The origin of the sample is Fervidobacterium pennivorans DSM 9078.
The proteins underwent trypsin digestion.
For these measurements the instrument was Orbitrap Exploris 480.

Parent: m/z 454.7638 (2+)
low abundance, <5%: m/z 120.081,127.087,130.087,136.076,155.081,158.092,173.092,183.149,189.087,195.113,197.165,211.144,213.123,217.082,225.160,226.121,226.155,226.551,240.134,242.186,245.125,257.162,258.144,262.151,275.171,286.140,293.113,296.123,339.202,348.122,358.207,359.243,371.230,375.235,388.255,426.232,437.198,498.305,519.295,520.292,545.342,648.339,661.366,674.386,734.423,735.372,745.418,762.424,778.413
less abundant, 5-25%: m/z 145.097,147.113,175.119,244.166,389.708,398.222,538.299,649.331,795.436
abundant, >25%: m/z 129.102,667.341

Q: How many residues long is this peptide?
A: The peptide has 7 residues.

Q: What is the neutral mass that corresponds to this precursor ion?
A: (m/z − 1.00728) × 2 = 907.513 Da.

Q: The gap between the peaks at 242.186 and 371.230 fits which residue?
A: Observed 129.044, residue mass 129.043, matched to glutamate (E).

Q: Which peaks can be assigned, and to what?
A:
- y1+ +R, 175.12
- y2+ +S, 262.15
- y3+ +I, 375.24
- y4+ +Y, 538.30
- y5+ +E, 667.34
- y6+ +K, 795.44
- y6++, 398.22
- b2+ +IK, 242.19
- b3+ +E, 371.23
- y1-NH3+, 158.09
- y2-NH3+, 245.13
- y3-NH3+, 358.21
- y4-H2O+, 520.29
- y5-H2O+, 649.33
- y6-NH3+, 778.41
- y6-NH3++, 389.71
- b2-NH3+, 225.16
- int KE-H2O, 240.13
- int KE, 258.14
- int EY, 293.11
- Imm-Y, 136.08

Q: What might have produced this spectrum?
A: IKEYISR - confident, 99%
Apparently also in the isolation window: ATSEMLQK, 2+, precursor 454.23. Ions: y1+ 147.11, b2+ 173.09, y2+ 275.17, y3+ 388.26, y4+ 519.30, y5+ 648.34, y6+ 735.37